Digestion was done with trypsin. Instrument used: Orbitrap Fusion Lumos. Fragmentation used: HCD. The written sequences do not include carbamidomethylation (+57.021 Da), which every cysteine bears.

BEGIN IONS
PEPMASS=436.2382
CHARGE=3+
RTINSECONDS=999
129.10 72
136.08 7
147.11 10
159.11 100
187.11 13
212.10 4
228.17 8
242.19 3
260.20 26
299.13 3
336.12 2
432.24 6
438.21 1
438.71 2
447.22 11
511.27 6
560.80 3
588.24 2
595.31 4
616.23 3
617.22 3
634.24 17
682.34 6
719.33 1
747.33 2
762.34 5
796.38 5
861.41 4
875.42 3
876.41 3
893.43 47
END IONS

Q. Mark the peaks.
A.
ion	m/z
y1-18	129.10
immonium Y	136.08
y1	147.11
a2	159.11
b2	187.11
int(PN)	212.10
int(VK)	228.17
y2-18	242.19
y2	260.20
int(PNS)	299.13
int(YGD)	336.12
y4	432.24
y8-18^2	438.21
y8-17^2	438.71
y8^2	447.22
y9^2	511.27
y10^2	560.80
y5	595.31
int(PNSYGD)	634.24
y6	682.34
y7	796.38
y8-18	875.42
y8-17	876.41
y8	893.43

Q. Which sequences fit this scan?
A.
* SVVKPNSYGDIK (confidence 99%)

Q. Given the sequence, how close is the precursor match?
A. m/z calculated: 436.2382. Resulting error: -0.1 ppm.

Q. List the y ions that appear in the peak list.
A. y1, y2, y4, y5, y6, y7, y8, y9 and y10.

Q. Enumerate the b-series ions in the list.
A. b2.